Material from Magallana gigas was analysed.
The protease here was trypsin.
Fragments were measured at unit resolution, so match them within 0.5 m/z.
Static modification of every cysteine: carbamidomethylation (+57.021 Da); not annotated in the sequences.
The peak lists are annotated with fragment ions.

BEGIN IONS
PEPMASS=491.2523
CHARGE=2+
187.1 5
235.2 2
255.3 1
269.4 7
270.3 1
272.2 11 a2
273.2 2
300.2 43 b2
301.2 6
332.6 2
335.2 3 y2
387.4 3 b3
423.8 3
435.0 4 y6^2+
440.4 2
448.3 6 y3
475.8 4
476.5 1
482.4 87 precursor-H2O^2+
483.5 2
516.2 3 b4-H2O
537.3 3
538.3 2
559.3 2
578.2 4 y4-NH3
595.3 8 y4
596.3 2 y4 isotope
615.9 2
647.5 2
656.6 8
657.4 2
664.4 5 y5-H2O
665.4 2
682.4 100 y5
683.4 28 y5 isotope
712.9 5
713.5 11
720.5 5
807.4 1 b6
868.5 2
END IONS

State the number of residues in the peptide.
Peptide length = 7 residues.

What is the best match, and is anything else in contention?
- LWSFICR - 0.99

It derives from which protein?
Arb2 domain-containing protein (CGI_10003651, K1R8U3), residues 93 to 99; the same sequence is also encoded elsewhere (other genes: 1).

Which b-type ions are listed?
b2, b3 and b6.

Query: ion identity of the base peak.
Ion y5 is the peak at m/z 682.4: the last 5 residues (SFICR), charge 1+.

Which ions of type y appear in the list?
y2, y3, y4, y5 and y6.